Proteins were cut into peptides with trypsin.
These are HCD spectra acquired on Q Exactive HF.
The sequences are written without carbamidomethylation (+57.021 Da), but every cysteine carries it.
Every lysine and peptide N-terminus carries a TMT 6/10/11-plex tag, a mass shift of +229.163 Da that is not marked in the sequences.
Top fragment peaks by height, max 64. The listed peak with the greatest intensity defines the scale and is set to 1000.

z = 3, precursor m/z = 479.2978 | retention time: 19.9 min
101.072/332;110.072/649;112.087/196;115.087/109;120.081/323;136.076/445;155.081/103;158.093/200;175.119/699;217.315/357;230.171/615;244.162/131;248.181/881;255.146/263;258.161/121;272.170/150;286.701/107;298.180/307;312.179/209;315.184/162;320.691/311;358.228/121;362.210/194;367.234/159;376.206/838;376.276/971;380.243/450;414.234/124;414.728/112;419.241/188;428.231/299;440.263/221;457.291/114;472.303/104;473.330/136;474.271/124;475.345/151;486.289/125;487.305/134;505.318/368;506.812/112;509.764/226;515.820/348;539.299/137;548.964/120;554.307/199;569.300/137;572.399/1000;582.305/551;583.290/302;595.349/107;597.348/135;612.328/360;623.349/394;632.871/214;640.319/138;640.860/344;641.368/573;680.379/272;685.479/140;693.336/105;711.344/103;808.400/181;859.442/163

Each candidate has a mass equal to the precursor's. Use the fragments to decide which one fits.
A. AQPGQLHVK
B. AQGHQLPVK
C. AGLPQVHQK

B, sequence AQGHQLPVK. For the b and y ions, the match counts are 2 for A, 9 for B and 2 for C.

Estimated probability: 0.95
What each peak is:
* 101.072 = imm. Q
* 110.072 = imm. H
* 230.171 = tag ion
* 286.701 = y_3++
* 312.179 = b_4++
* 376.206 = b_5++
* 376.276 = y_1
* 475.345 = y_2
* 486.289 = b_3
* 572.399 = y_3
* 595.349 = a_4
* 623.349 = b_4
* 685.479 = y_4